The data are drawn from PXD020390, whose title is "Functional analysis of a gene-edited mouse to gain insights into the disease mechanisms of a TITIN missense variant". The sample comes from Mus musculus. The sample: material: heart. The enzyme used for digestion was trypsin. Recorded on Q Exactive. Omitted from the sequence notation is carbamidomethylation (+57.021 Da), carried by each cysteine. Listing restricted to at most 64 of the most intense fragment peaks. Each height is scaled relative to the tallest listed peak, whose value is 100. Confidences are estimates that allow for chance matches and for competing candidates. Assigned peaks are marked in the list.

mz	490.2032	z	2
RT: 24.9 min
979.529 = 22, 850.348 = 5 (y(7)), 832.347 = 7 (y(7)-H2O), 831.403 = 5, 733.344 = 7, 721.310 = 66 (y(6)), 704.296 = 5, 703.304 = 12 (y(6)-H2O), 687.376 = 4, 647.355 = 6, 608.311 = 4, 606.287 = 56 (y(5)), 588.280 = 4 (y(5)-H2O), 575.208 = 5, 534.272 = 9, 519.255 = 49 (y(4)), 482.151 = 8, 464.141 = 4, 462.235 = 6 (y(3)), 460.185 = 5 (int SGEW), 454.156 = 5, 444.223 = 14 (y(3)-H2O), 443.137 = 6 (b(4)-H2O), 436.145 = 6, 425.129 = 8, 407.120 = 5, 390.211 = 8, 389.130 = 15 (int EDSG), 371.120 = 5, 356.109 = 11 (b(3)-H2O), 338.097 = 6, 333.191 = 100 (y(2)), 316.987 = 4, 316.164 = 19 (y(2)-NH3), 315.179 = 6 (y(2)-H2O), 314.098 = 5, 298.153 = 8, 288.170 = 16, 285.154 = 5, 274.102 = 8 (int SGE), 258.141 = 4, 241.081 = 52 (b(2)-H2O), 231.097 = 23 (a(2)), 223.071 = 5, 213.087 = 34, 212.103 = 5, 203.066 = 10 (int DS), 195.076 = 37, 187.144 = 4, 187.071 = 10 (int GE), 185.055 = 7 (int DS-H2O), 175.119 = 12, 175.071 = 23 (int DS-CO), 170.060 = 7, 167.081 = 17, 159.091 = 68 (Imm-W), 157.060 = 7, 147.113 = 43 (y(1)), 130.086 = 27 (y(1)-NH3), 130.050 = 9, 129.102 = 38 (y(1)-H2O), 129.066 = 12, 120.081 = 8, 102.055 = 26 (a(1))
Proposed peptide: EEDSGEWK - confident
Mods: none; Monoisotopic mass: 978.3931 Da; Error: -1.2 ppm; Share of listed intensity explained: 69%; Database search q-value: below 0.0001; Protein: Myomesin 2 (Myom2, Q14BI5); Position in protein: 853-860; Taxon: Mus musculus; Neutral mass: 978.392 Da